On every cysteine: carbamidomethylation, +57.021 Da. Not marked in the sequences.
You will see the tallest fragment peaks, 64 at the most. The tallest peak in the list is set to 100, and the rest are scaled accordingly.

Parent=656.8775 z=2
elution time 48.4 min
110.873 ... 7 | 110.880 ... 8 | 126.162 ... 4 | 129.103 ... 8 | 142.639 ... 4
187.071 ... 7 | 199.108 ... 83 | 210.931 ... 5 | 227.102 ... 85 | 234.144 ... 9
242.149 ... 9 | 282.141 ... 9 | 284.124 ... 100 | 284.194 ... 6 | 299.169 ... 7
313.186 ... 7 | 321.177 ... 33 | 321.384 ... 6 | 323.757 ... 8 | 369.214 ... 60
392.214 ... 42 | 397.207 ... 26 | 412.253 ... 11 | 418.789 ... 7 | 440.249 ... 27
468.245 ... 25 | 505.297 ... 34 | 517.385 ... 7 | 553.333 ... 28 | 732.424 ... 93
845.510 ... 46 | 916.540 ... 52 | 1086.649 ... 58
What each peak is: 234.144 y2 +SK | 321.177 y3 +S | 392.214 y4 +A | 505.297 y5 +I | 732.424 y8 +GAV | 845.510 y9 +L | 916.540 y10 +A | 1086.649 y12 +GL | 227.102 b2 +PE | 284.124 b3 +G | 397.207 b4 +L | 468.245 b5 +A | 129.103 y1-H2O | 199.108 a2 | 369.214 a4 | 440.249 a5 | 187.071 EG internal | 242.149 GLA internal | 284.194 AVI internal | 313.186 ALGA internal
First choice: PEGLALGAVIASSK - 99%
Modified residues: none | Intensity explained: 88% | Bond coverage: 9 of 13 | Protein: pre-rRNA 2'-O-ribose RNA methyltransferase FTSJ3 (FTSJ3, Q8IY81) | Measured neutral mass: 1311.740 Da

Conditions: The biological material was derived from Homo sapiens. Ion dissociation was performed by HCD.